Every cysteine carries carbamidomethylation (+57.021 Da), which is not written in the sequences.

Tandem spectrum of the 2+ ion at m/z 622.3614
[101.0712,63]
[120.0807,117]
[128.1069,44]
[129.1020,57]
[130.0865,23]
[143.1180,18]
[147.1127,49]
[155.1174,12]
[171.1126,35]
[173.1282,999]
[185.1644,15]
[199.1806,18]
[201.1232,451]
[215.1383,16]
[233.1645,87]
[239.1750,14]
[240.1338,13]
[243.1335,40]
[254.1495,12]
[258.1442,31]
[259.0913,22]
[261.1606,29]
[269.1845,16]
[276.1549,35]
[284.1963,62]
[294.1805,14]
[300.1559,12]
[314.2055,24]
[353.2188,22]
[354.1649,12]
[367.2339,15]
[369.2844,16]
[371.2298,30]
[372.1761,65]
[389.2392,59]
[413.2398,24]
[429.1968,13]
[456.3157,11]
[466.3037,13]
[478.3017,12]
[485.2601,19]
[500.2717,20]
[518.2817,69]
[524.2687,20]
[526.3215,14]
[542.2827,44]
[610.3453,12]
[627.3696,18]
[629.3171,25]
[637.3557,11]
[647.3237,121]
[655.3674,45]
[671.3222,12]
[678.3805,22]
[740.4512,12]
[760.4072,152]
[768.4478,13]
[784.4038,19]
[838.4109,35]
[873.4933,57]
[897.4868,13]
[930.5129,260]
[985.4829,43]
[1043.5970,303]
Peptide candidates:
- TVLGLIEELEK, probability 99%
Mods: none
Chemical formula: C56H98N12O19
Matched intensity: 78%
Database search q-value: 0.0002
Peak labels: [(173.1282, "a2+"), (201.1232, "b2+"), (1043.5970, "y9+"), (930.5129, "y8+"), (760.4072, "y6+"), (647.3237, "y5+"), (518.2817, "y4+"), (372.1761, "internal-IEE"), (284.1963, "internal-LGL"), (389.2392, "y3+"), (873.4933, "y7+"), (129.1020, "y1-H2O+"), (147.1127, "y1+"), (243.1335, "internal-IE"), (171.1126, "internal-LG"), (276.1549, "y2+"), (258.1442, "y2-H2O+"), (371.2298, "b4+"), (629.3171, "y5-H2O+"), (413.2398, "internal-GLIE"), (314.2055, "b3+"), (130.0865, "y1-NH3+"), (353.2188, "b4-H2O+"), (259.0913, "internal-EE"), (500.2717, "y4-H2O+"), (485.2601, "internal-LIEE"), (143.1180, "internal-LG-CO"), (215.1383, "internal-IE-CO"), (466.3037, "b5-H2O+"), (354.1649, "internal-IEE-H2O")]

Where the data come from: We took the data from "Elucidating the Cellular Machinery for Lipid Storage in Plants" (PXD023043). Sample from Nicotiana benthamiana. The study searches for proteins that interact with lipid droplet biogenesis factors in plants. GFP-tagged Arabidopsis LDIP and SEIPIN1 (with or without co-expressed LEC2) or free GFP were transiently expressed in Nicotiana benthamiana leaves and captured on GFP-Trap beads, and co-purified proteins were identified by mass spectrometry. Conditions of this sample: material: leaf GFP affinity capture eluate; extract: GFP-Trap pull-down, in-gel trypsin digest. Protease: trypsin. The instrument was Q Exactive.